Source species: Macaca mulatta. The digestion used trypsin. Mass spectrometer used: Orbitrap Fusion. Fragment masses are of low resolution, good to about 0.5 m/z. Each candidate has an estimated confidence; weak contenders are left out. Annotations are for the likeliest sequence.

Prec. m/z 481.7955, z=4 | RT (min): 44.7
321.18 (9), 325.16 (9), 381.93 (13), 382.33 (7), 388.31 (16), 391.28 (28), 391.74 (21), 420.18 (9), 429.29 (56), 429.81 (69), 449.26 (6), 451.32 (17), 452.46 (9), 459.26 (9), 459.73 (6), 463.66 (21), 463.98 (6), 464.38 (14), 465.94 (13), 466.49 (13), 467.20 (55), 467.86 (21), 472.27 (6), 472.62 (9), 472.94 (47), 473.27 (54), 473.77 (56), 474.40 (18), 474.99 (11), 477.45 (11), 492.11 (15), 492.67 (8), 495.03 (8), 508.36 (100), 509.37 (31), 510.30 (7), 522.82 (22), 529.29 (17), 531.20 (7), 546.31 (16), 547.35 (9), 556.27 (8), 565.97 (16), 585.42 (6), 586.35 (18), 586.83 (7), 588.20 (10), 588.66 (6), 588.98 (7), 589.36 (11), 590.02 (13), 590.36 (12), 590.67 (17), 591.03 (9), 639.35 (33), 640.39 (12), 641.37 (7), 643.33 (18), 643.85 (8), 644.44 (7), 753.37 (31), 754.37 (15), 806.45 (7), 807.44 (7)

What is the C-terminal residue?
Lysine, i.e. K.

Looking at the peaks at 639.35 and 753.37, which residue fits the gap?
Difference 114.02, in line with asparagine (N) (residue mass 114.04).

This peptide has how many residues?
Its length is 9 residues.

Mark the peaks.
451.32: y1, 508.36: y2, 639.35: y3, 753.37: y4, 529.29: b2, 586.35: b5++, 643.33: b6++, 429.29: b6+++, 473.27: b7+++, 477.45: precursor-H2O++++, 509.37: y2 isotope, 640.39: y3 isotope, 754.37: y4 isotope

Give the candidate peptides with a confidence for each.
[TMTpro]-SHK[TMTpro]PLNMGK[TMTpro]
Conf.: high, 95%